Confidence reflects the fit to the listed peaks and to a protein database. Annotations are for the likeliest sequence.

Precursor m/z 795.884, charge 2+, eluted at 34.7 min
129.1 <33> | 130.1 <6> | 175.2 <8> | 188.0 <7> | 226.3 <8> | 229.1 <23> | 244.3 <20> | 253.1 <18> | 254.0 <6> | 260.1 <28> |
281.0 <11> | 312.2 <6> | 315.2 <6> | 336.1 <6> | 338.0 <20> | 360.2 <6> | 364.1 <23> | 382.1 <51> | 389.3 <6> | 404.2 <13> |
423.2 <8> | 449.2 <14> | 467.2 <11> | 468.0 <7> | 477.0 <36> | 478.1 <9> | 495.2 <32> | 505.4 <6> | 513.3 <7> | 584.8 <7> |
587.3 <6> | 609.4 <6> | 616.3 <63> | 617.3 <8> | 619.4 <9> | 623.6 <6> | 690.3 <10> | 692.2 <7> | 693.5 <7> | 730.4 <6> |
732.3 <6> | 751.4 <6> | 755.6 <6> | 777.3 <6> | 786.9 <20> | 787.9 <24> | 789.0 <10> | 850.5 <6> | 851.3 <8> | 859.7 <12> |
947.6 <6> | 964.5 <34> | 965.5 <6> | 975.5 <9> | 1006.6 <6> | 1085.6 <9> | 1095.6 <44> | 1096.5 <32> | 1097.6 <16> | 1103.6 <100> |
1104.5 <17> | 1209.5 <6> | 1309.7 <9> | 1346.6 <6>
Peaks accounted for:
* 1103.6 = y10+
* 616.3 = y5+
* 787.9 = prec-NH3++
* 229.1 = b2+
* 786.9 = prec-H2O++
* 1104.5 = y10+ 13C
* 1085.6 = y10-H2O+
* 975.5 = b9+
* 617.3 = y5+ 13C
* 175.2 = y1+
* 947.6 = a9+
* 360.2 = b3+
* 732.3 = b6+
* 1006.6 = y9+
Top candidate: VEMKPFAGDPQSER (confidence 0.99)
Modified residues: none
Chemical formula: C68H107N19O23S
Calculated mass: 1589.7508 Da
Share of listed intensity explained: 31%
Neutral mass: 1589.753 Da
Residues the ladder does not order: V1-E2, A7-D9, P10-E13

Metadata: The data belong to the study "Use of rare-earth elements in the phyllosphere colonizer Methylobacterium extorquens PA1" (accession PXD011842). Organism(s): Methylorubrum extorquens PA1. Sample details: strain: PA1; material: bacterial cells. The protease here was trypsin. Fragmentation was carried out by HCD, with Orbitrap Fusion as the instrument. Expect fragment mass errors of up to 0.5 m/z.